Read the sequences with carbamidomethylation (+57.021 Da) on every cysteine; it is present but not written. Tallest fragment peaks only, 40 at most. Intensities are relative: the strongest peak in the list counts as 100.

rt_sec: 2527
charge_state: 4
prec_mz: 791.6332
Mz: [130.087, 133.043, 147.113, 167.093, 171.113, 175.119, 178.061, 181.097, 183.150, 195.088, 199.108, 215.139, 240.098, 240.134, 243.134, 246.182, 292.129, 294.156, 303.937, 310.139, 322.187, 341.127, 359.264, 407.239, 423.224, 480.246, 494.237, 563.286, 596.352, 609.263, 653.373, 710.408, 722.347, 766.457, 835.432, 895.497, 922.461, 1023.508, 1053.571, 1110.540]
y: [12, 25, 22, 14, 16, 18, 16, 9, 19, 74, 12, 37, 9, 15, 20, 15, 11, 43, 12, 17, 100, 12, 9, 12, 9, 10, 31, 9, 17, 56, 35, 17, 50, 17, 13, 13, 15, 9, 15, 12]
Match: GHVLFRPTVGQQQSCPTCSTSLLN(+0.98)GDFR
Confidence: 0.90
Molecular formula: C134H211N41O44S2
Calculated monoisotopic mass: 3162.4975 Da
Matched intensity: 60%
Cleavages seen: 13 of 27
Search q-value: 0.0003
Species: Equus caballus
Measured neutral mass: 3162.504 Da
Marked peaks: 175.119 is y1, 322.187 is y2, 494.237 is y4, 609.263 is y5, 722.347 is y6, 835.432 is y7, 922.461 is y8, 1023.508 is y9, 1110.540 is y10, 195.088 is b2, 294.156 is b3, 407.239 is b4, 710.408 is b6, 167.093 is a2, 171.113 is PT-28 internal, 181.097 is PT-18 internal, 199.108 is PT internal, 133.043 is imm. C(cam)

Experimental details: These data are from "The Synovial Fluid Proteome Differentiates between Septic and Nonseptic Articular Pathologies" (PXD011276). The specimen is from Equus caballus. Conditions of this sample: material: synovial fluid; health: osteochondrosis; extract: ProteoMiner low-abundance protein enrichment, on-bead tryptic digest. Protease used: trypsin. Instrument of acquisition: Q Exactive.